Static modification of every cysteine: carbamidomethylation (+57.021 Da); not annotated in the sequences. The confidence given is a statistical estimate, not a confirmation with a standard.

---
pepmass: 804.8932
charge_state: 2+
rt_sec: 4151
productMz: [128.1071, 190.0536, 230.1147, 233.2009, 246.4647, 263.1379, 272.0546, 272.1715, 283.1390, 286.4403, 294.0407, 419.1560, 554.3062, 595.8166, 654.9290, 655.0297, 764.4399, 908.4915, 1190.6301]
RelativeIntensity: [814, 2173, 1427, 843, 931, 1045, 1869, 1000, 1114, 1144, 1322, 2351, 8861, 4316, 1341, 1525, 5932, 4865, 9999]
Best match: [+42.0106]-M[+15.9949]QTPGQGSPLPGQPR, probability 90%
Modifications: acetylation on the N-terminus and oxidation on M1; Theoretical neutral mass: 1607.7726 Da; Error: -0.5 ppm; Matched intensity: 80%; Bond coverage: 6 of 14; Species: Homo sapiens; Precursor neutral mass: 1607.772 Da
Explained peaks: {"272.17": "y_2", "554.31": "y_5", "764.44": "y_7", "908.49": "y_9", "1190.63": "y_12", "595.82": "y_12++", "190.05": "b_1", "419.16": "b_3", "230.11": "int(QT)", "283.14": "int(PGQ)"}

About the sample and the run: Sample species: Homo sapiens. Fragmentation used: HCD.